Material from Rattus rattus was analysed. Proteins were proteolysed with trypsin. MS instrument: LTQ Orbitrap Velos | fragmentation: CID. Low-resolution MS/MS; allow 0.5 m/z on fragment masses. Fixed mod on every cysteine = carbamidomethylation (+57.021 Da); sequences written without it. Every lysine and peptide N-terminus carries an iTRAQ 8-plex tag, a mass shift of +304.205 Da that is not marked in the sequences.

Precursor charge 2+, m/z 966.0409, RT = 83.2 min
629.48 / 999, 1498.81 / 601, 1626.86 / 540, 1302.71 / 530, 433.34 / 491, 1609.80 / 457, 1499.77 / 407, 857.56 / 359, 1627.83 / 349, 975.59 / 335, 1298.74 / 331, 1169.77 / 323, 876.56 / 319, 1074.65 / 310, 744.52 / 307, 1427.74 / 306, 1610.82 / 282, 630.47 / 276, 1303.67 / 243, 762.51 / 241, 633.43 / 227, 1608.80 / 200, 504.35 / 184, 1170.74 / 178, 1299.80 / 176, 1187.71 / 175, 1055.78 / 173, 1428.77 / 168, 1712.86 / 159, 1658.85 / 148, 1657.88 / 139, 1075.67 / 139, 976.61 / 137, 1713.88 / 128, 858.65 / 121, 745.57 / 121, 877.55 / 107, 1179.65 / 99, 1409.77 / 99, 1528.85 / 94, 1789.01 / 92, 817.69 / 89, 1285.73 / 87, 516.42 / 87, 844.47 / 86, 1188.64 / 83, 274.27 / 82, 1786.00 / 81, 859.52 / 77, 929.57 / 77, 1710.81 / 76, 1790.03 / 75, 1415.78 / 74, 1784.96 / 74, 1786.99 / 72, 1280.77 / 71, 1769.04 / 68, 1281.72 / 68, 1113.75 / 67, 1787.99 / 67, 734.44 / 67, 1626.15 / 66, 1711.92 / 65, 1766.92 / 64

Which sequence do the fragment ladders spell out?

With a charge of 2+, the precursor at m/z 966.0409 amounts to 1930.067 Da as a neutral molecule.

y series read C-terminus first; origin at water plus a proton (19.018):
y2 274.27: +255.25 = a gap that fits R + V (order open)
y4 516.42: +242.15 = a gap that fits E + L/I, or N + Q (order open)
y5 629.48: +113.06 = L/I
y6 744.52: +115.04 = D
y7 857.56: +113.04 = L/I
y9 1055.78: +198.22 = a gap that fits P + T, or V + V (order open)
y10 1169.77: +113.99 = N
y11 1298.74: +128.97 = E
y12 1427.74: +129.00 = E
y13 1498.81: +71.07 = A
The whole peptide (MH+) lies 432.26 above the last y ion, matching Q with the terminal +304.21

b-ion series, N-terminus onward, starting at 1.007 (a proton):
b1 433.34: +432.33 = Q with the terminal +304.21
b2 504.35: +71.01 = A
b3 633.43: +129.08 = E
b4 762.51: +129.08 = E
b5 876.56: +114.05 = N
b6 975.59: +99.03 = V
b7 1074.65: +99.06 = V
b8 1187.71: +113.06 = L/I
b9 1302.71: +115.00 = D
b10 1415.78: +113.07 = L/I
b11 1528.85: +113.07 = L/I
b12 1657.88: +129.03 = E
From the end of the b ladder to the whole peptide (MH+, less water): 255.18 = a gap that fits R + V (order open)

Together the steps give QAEENVVLDLLE[255.25], with each open stretch written as its mass. I and L are not distinguished.

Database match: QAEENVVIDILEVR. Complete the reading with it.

255.25: VR, 255.170 by calculation
Its calculated mass is 1930.068 Da, and the precursor gives 1930.067.

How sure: near certain, 99%
Ion assignments:
629.48  y5+
1498.81  y13+
1302.71  b9+
433.34  b1+
1499.77  y13+ iso1
857.56  y7+
975.59  b6+
1298.74  y11+
1169.77  y10+
876.56  b5+
1074.65  b7+
744.52  y6+
1427.74  y12+
630.47  y5+ iso1
1303.67  b9+ iso1
762.51  b4+
633.43  b3+
504.35  b2+
1299.80  y11+ iso1
1187.71  b8+
1055.78  y9+
1428.77  y12+ iso1
1658.85  b12+ iso1
1657.88  b12+
1075.67  b7+ iso1
976.61  b6+ iso1
858.65  y7+ iso1
745.57  y6+ iso1
877.55  b5+ iso1
1409.77  y12-H2O+
1528.85  b11+
1285.73  b9-NH3+
516.42  y4+
1188.64  b8+ iso1
274.27  y2+
1415.78  b10+
1280.77  y11-H2O+
734.44  a4+